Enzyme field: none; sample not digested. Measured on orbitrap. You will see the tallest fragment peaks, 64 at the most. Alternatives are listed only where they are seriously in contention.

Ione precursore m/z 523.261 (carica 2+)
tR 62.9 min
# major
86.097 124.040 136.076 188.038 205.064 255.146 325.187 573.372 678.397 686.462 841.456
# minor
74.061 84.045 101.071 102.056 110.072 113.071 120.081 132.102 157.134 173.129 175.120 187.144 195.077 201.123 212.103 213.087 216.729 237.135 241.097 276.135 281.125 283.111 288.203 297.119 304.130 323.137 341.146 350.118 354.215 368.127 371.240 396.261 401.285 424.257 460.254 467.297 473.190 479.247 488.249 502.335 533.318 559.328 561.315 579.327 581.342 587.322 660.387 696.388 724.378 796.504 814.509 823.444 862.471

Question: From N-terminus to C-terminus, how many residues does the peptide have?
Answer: Length: 9 residues.

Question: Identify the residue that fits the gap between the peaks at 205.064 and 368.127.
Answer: For a gap of 163.063, the match is tyrosine (Y), with residue mass 163.063.

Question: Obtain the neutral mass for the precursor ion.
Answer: Take the m/z, subtract 1.00728, multiply what remains by 2, and you get 1044.507 Da.

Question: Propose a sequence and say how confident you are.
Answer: GM[Oxidation]YPNLVHV [0.99]

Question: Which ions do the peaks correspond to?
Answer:
* 86.10 = imm L/I
* 110.07 = imm H
* 136.08 = imm Y
* 205.06 = b2
* 212.10 = internal-PN
* 237.14 = y2-H2O
* 255.15 = y2
* 304.13 = b3-CH4SO
* 325.19 = internal-PNL
* 350.12 = b3-H2O
* 354.22 = y3
* 368.13 = b3
* 424.26 = internal-PNLV
* 467.30 = y4
* 488.25 = internal-YPNL
* 561.32 = internal-PNLVH
* 581.34 = y5
* 678.40 = y6
* 841.46 = y7
Likely interfering peptide: ETQIATILR, 2+, precursor 522.81. Ions: y1 175.12, y2 288.20, y3 401.29, y4 502.34, y5 573.37, y6 686.46